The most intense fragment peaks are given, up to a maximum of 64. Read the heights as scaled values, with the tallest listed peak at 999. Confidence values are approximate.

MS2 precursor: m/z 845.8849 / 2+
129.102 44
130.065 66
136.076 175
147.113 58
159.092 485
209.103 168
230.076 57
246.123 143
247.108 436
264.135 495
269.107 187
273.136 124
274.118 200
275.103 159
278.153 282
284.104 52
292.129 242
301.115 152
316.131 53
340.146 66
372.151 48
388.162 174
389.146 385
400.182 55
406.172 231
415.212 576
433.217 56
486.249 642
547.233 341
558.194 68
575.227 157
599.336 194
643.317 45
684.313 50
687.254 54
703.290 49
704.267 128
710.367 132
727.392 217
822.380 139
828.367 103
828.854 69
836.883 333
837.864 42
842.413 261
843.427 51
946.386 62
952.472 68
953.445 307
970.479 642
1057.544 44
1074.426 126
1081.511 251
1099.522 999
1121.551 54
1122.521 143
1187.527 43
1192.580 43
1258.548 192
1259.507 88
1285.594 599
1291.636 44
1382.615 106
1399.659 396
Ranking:
- QYNWEQDQIAHMK (99%)
PTMs: none
Calculated mass: 1689.7569 Da
Bond coverage: 11 of 12
Explained peaks:
129.102 44 y1-H2O
130.065 66 n/a
136.076 175 Y immonium
147.113 58 y1
159.092 485 W immonium
209.103 168 internal AH
230.076 57 n/a
246.123 143 n/a
247.108 436 n/a
264.135 495 a2
269.107 187 internal HM
273.136 124 n/a
274.118 200 b2-H2O
275.103 159 b2-NH3
278.153 282 y2
284.104 52 n/a
292.129 242 b2
301.115 152 n/a
316.131 53 internal WE
340.146 66 internal AHM
372.151 48 internal QDQ
388.162 174 b3-H2O
389.146 385 b3-NH3
400.182 55 n/a
406.172 231 b3
415.212 576 y3
433.217 56 n/a
486.249 642 y4
547.233 341 n/a
558.194 68 n/a
575.227 157 b4-NH3
599.336 194 y5
643.317 45 n/a
684.313 50 n/a
687.254 54 n/a
703.290 49 b5-H2O
704.267 128 b5-NH3
710.367 132 y6-NH3
727.392 217 y6
822.380 139 n/a
828.367 103 n/a
828.854 69 n/a
836.883 333 precursor-H2O(2+)
837.864 42 n/a
842.413 261 y7
843.427 51 n/a
946.386 62 n/a
952.472 68 y8-H2O
953.445 307 y8-NH3
970.479 642 y8
1057.544 44 n/a
1074.426 126 b8-H2O
1081.511 251 y9-H2O
1099.522 999 y9
1121.551 54 n/a
1122.521 143 n/a
1187.527 43 n/a
1192.580 43 n/a
1258.548 192 b10-H2O
1259.507 88 n/a
1285.594 599 y10
1291.636 44 n/a
1382.615 106 y11-NH3
1399.659 396 n/a

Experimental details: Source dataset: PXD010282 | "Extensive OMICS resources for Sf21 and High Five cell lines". Species listed for the study: Spodoptera frugiperda and Trichoplusia ni. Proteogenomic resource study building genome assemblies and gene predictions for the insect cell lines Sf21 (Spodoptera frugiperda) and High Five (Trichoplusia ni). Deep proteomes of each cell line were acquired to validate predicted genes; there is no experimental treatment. Recorded for this sample: strain: High Five; material: cells; extract: tryptic peptides, high pH reversed-phase prefractionated; method: MaxQuant Andromeda peak list, HCD FTMS. The digest was prepared with trypsin. Fragment m/z values are singly charged equivalents where a charge could be assigned, and as recorded otherwise.